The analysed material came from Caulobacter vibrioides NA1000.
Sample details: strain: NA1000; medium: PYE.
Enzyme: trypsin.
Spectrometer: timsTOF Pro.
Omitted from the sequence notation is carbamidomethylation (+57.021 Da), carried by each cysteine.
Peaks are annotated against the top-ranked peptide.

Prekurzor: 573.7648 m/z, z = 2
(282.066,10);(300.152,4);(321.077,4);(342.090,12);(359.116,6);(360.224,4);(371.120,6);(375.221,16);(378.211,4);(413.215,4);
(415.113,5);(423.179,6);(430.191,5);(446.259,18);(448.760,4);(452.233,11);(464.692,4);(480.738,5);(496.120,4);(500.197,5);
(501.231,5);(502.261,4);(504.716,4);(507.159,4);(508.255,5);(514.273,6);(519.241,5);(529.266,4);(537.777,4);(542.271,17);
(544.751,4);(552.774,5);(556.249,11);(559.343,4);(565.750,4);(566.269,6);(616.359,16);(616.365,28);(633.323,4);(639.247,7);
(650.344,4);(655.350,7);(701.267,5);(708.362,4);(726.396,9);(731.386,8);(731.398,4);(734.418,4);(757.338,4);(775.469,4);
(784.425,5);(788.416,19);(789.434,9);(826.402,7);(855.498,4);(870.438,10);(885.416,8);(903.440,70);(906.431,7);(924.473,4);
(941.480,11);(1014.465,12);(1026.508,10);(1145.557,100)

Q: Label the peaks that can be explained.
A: int. IAD (300.152) | b3-NH3 (342.090) | b3 (359.116) | y3 (375.221) | y4 (446.259) | y9^2+ (452.233) | y5 (559.343) | y6 (616.365) | b7 (701.267) | y7 (731.398) | y8 (788.416) | y9-H2O (885.416) | y9 (903.440) | y10-NH3 (1014.465)

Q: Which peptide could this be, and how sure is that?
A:
- DQDGDGIADLK (high)

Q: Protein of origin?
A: L-sorbosone dehydrogenase (CCNA_00817, A0A0H3C4N5), residues 138 to 148.